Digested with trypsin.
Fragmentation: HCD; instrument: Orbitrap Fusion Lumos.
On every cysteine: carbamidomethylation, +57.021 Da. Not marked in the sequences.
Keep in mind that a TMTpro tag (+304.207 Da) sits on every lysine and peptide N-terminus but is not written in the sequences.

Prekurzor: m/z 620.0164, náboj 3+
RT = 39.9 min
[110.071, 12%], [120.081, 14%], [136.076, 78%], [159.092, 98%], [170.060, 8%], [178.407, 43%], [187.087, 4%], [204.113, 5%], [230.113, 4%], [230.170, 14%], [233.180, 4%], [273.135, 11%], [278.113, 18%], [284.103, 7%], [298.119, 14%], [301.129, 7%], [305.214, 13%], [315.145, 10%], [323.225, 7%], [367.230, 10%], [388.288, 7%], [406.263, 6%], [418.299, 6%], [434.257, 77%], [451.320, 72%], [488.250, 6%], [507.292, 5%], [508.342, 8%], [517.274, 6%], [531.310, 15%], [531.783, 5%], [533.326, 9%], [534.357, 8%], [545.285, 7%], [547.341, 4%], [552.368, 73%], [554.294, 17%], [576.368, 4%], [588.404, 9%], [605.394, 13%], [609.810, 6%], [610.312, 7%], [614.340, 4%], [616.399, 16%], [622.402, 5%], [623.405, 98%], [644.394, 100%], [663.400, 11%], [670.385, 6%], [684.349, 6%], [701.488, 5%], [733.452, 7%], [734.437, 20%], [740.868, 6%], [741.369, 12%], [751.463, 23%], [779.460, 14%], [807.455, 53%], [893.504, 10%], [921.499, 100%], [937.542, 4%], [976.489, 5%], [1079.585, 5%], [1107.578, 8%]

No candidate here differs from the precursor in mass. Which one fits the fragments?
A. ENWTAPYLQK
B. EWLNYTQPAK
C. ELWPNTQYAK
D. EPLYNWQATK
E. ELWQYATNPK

D, which is EPLYNWQATK.

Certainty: 0.99
Peak identities: y1 451.320 | y2 552.368 | y3 623.405 | y4 751.463 | y5 937.542 | b1 434.257 | b2 531.310 | b3 644.394 | b4 807.455 | b5 921.499 | b6 1107.578 | y2-H2O 534.357 | y3-H2O 605.394 | y4-H2O 733.452 | y4-NH3 734.437 | y4-H2O(2+) 367.230 | a1 406.263 | a3 616.399 | a4 779.460 | a5 893.504 | a6 1079.585 | precursor-NH3(3+) 614.340 | int NW-CO 273.135 | int YN 278.113 | int NW 301.129 | int WQ 315.145 | int PLYN 488.250 | Y immonium 136.076 | W immonium 159.092 | whole tag 305.214